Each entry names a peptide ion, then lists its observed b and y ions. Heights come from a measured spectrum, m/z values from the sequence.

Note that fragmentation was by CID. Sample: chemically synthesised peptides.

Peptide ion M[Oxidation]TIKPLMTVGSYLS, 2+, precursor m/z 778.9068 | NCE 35
* moz:249.090 ab:71 ann:b2
* moz:362.174 ab:119 ann:b3
* moz:382.197 ab:24 ann:y3
* moz:466.751 ab:48 ann:b8²⁺
* moz:490.269 ab:95 ann:b4
* moz:516.285 ab:119 ann:b9²⁺
* moz:526.251 ab:167 ann:y5
* moz:544.796 ab:286 ann:b10²⁺
* moz:587.322 ab:24 ann:b5
* moz:588.312 ab:262 ann:b11²⁺
* moz:625.319 ab:143 ann:y6
* moz:654.865 ab:48 ann:y12²⁺
* moz:669.843 ab:428 ann:b12²⁺
* moz:700.406 ab:119 ann:b6
* moz:705.389 ab:48 ann:y13²⁺
* moz:726.367 ab:1000 ann:y7
* moz:831.447 ab:333 ann:b7
* moz:857.407 ab:71 ann:y8
* moz:932.494 ab:286 ann:b8
* moz:1031.563 ab:619 ann:b9
* moz:1067.544 ab:167 ann:y10
* moz:1088.584 ab:95 ann:b10
* moz:1175.616 ab:286 ann:b11
* moz:1195.639 ab:119 ann:y11
* moz:1308.723 ab:24 ann:y12
* moz:1338.680 ab:214 ann:b12

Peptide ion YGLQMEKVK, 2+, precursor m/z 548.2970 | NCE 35
* moz:221.092 ab:260 ann:b2
* moz:246.181 ab:170 ann:y2
* moz:317.683 ab:10 ann:y5²⁺
* moz:334.176 ab:190 ann:b3
* moz:374.276 ab:330 ann:y3
* moz:381.713 ab:60 ann:y6²⁺
* moz:438.255 ab:700 ann:y7²⁺
* moz:462.235 ab:170 ann:b4
* moz:466.765 ab:790 ann:y8²⁺
* moz:475.244 ab:20 ann:b8²⁺
* moz:503.319 ab:320 ann:y4
* moz:593.275 ab:80 ann:b5
* moz:634.359 ab:1000 ann:y5
* moz:722.318 ab:200 ann:b6
* moz:762.418 ab:820 ann:y6
* moz:850.413 ab:180 ann:b7
* moz:875.502 ab:190 ann:y7
* moz:932.523 ab:260 ann:y8
* moz:949.481 ab:690 ann:b8

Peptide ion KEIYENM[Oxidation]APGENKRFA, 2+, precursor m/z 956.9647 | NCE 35
* moz:371.229 ab:30 ann:b3
* moz:393.224 ab:50 ann:y3
* moz:521.319 ab:50 ann:y4
* moz:534.292 ab:50 ann:b4
* moz:625.801 ab:10 ann:y11²⁺
* moz:635.362 ab:230 ann:y5
* moz:639.787 ab:20 ann:b11²⁺
* moz:663.335 ab:110 ann:b5
* moz:690.322 ab:10 ann:y12²⁺
* moz:760.856 ab:20 ann:b13²⁺
* moz:764.405 ab:30 ann:y6
* moz:771.854 ab:50 ann:y13²⁺
* moz:777.378 ab:40 ann:b6
* moz:821.426 ab:80 ann:y7
* moz:828.396 ab:370 ann:y14²⁺
* moz:838.907 ab:120 ann:b14²⁺
* moz:892.917 ab:170 ann:y15²⁺
* moz:912.441 ab:170 ann:b15²⁺
* moz:918.479 ab:1000 ann:y8
* moz:924.413 ab:80 ann:b7
* moz:989.516 ab:270 ann:y9
* moz:995.450 ab:180 ann:b8
* moz:1136.552 ab:80 ann:y10
* moz:1149.525 ab:10 ann:b10
* moz:1250.595 ab:230 ann:y11
* moz:1278.567 ab:90 ann:b11
* moz:1379.637 ab:100 ann:y12
* moz:1392.610 ab:40 ann:b12
* moz:1520.705 ab:40 ann:b13
* moz:1542.701 ab:80 ann:y13
* moz:1655.785 ab:20 ann:y14

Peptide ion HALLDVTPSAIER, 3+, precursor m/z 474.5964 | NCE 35
* moz:304.162 ab:10 ann:y2
* moz:325.187 ab:60 ann:b6²⁺
* moz:336.687 ab:1000 ann:y6²⁺
* moz:375.711 ab:680 ann:b7²⁺
* moz:387.211 ab:140 ann:y7²⁺
* moz:417.246 ab:60 ann:y3
* moz:488.283 ab:40 ann:y4
* moz:494.259 ab:70 ann:y9²⁺
* moz:503.272 ab:20 ann:b10²⁺
* moz:550.298 ab:70 ann:b5
* moz:559.814 ab:20 ann:b11²⁺
* moz:575.315 ab:50 ann:y5
* moz:649.367 ab:260 ann:b6
* moz:672.367 ab:560 ann:y6
* moz:750.414 ab:490 ann:b7
* moz:773.415 ab:30 ann:y7

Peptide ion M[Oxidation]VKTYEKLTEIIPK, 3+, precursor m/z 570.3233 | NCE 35
* moz:244.166 ab:657 ann:y2
* moz:247.111 ab:75 ann:b2
* moz:357.250 ab:90 ann:y3
* moz:375.206 ab:45 ann:b3
* moz:384.683 ab:15 ann:b6²⁺
* moz:407.258 ab:104 ann:y7²⁺
* moz:448.731 ab:119 ann:b7²⁺
* moz:470.334 ab:179 ann:y4
* moz:471.305 ab:239 ann:y8²⁺
* moz:476.254 ab:45 ann:b4
* moz:505.273 ab:403 ann:b8²⁺
* moz:535.826 ab:45 ann:y9²⁺
* moz:555.797 ab:224 ann:b9²⁺
* moz:599.376 ab:254 ann:y5
* moz:617.358 ab:75 ann:y10²⁺
* moz:620.318 ab:239 ann:b10²⁺
* moz:639.317 ab:104 ann:b5
* moz:667.882 ab:552 ann:y11²⁺
* moz:676.860 ab:418 ann:b11²⁺
* moz:700.424 ab:1000 ann:y6
* moz:731.929 ab:403 ann:y12²⁺
* moz:733.402 ab:985 ann:b12²⁺
* moz:768.360 ab:537 ann:b6
* moz:781.929 ab:134 ann:b13²⁺
* moz:813.508 ab:567 ann:y7
* moz:896.455 ab:269 ann:b7
* moz:941.603 ab:45 ann:y8
* moz:1009.539 ab:90 ann:b8

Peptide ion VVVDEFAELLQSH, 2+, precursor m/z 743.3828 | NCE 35
* moz:243.109 ab:110 ann:y2
* moz:298.213 ab:30 ann:b3
* moz:371.167 ab:440 ann:y3
* moz:413.239 ab:60 ann:b4
* moz:484.251 ab:610 ann:y4
* moz:542.282 ab:130 ann:b5
* moz:597.336 ab:470 ann:y5
* moz:644.314 ab:280 ann:y11²⁺
* moz:689.350 ab:230 ann:b6
* moz:726.378 ab:430 ann:y6
* moz:760.388 ab:140 ann:b7
* moz:797.415 ab:480 ann:y7
* moz:889.430 ab:330 ann:b8
* moz:944.484 ab:480 ann:y8
* moz:1002.514 ab:650 ann:b9
* moz:1073.526 ab:150 ann:y9
* moz:1115.598 ab:1000 ann:b10
* moz:1188.553 ab:340 ann:y10
* moz:1243.657 ab:170 ann:b11
* moz:1287.622 ab:400 ann:y11
* moz:1330.689 ab:60 ann:b12

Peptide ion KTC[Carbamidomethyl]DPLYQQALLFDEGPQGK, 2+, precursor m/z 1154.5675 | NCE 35
* moz:429.246 ab:83 ann:y4
* moz:486.267 ab:262 ann:y5
* moz:505.208 ab:655 ann:b4
* moz:552.290 ab:12 ann:y10²⁺
* moz:602.260 ab:24 ann:b5
* moz:603.285 ab:24 ann:b10²⁺
* moz:615.310 ab:488 ann:y6
* moz:715.344 ab:107 ann:b6
* moz:716.369 ab:71 ann:b12²⁺
* moz:730.337 ab:322 ann:y7
* moz:797.399 ab:24 ann:y14²⁺
* moz:877.405 ab:464 ann:y8
* moz:878.408 ab:548 ann:b7
* moz:902.467 ab:107 ann:y16²⁺
* moz:911.938 ab:36 ann:b15²⁺
* moz:940.448 ab:12 ann:b16²⁺
* moz:988.975 ab:36 ann:b17²⁺
* moz:990.489 ab:524 ann:y9
* moz:1006.466 ab:167 ann:b8
* moz:1039.996 ab:24 ann:y18²⁺
* moz:1053.004 ab:24 ann:b18²⁺
* moz:1081.515 ab:48 ann:b19²⁺
* moz:1090.520 ab:190 ann:y19²⁺
* moz:1103.573 ab:286 ann:y10
* moz:1134.525 ab:95 ann:b9
* moz:1174.610 ab:238 ann:y11
* moz:1205.562 ab:119 ann:b10
* moz:1302.669 ab:214 ann:y12
* moz:1318.646 ab:310 ann:b11
* moz:1430.727 ab:179 ann:y13
* moz:1431.730 ab:560 ann:b12
* moz:1578.798 ab:190 ann:b13
* moz:1593.791 ab:155 ann:y14
* moz:1693.825 ab:357 ann:b14
* moz:1706.875 ab:24 ann:y15
* moz:1803.928 ab:1000 ann:y16
* moz:1822.868 ab:143 ann:b15
* moz:1879.890 ab:48 ann:b16
* moz:1918.954 ab:24 ann:y17

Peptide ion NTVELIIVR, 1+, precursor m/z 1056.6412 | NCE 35
* moz:315.166 ab:30 ann:b3
* moz:387.271 ab:30 ann:y3
* moz:444.209 ab:120 ann:b4
* moz:500.355 ab:70 ann:y4
* moz:557.293 ab:260 ann:b5
* moz:613.440 ab:1000 ann:y5
* moz:670.377 ab:270 ann:b6
* moz:742.482 ab:50 ann:y6
* moz:783.461 ab:80 ann:b7
* moz:841.551 ab:90 ann:y7
* moz:882.529 ab:30 ann:b8
* moz:942.598 ab:100 ann:y8

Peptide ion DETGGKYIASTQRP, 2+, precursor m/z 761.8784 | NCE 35
* moz:245.077 ab:20 ann:b2
* moz:272.172 ab:20 ann:y2
* moz:346.124 ab:10 ann:b3
* moz:400.230 ab:30 ann:y3
* moz:403.146 ab:10 ann:b4
* moz:460.167 ab:40 ann:b5
* moz:501.278 ab:90 ann:y4
* moz:532.298 ab:30 ann:y9²⁺
* moz:560.809 ab:40 ann:y10²⁺
* moz:562.267 ab:20 ann:b11²⁺
* moz:588.310 ab:330 ann:y5
* moz:589.320 ab:190 ann:y11²⁺
* moz:639.844 ab:500 ann:y12²⁺
* moz:659.347 ab:540 ann:y6
* moz:704.365 ab:1000 ann:y13²⁺
* moz:751.326 ab:90 ann:b7
* moz:772.431 ab:380 ann:y7
* moz:864.410 ab:140 ann:b8
* moz:935.495 ab:790 ann:y8
* moz:1022.479 ab:30 ann:b10
* moz:1063.589 ab:60 ann:y9
* moz:1120.611 ab:50 ann:y10
* moz:1123.527 ab:10 ann:b11
* moz:1177.632 ab:70 ann:y11
* moz:1251.585 ab:20 ann:b12
* moz:1278.680 ab:20 ann:y12

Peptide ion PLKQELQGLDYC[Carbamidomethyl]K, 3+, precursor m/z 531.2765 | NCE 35
* moz:211.144 ab:70 ann:b2
* moz:298.674 ab:10 ann:b5²⁺
* moz:307.143 ab:60 ann:y2
* moz:339.239 ab:40 ann:b3
* moz:349.663 ab:30 ann:y5²⁺
* moz:355.216 ab:220 ann:b6²⁺
* moz:419.245 ab:120 ann:b7²⁺
* moz:442.203 ab:50 ann:y7²⁺
* moz:447.756 ab:30 ann:b8²⁺
* moz:467.298 ab:70 ann:b4
* moz:470.207 ab:380 ann:y3
* moz:498.745 ab:40 ann:y8²⁺
* moz:504.298 ab:80 ann:b9²⁺
* moz:561.811 ab:380 ann:b10²⁺
* moz:563.266 ab:30 ann:y9²⁺
* moz:585.234 ab:440 ann:y4
* moz:596.340 ab:90 ann:b5
* moz:627.295 ab:40 ann:y10²⁺
* moz:643.343 ab:20 ann:b11²⁺
* moz:691.343 ab:710 ann:y11²⁺
* moz:698.318 ab:160 ann:y5
* moz:709.424 ab:180 ann:b6
* moz:723.358 ab:40 ann:b12²⁺
* moz:747.885 ab:370 ann:y12²⁺
* moz:755.339 ab:1000 ann:y6
* moz:837.483 ab:50 ann:b7
* moz:883.398 ab:120 ann:y7
* moz:894.504 ab:20 ann:b8
* moz:996.482 ab:20 ann:y8
* moz:1253.583 ab:10 ann:y10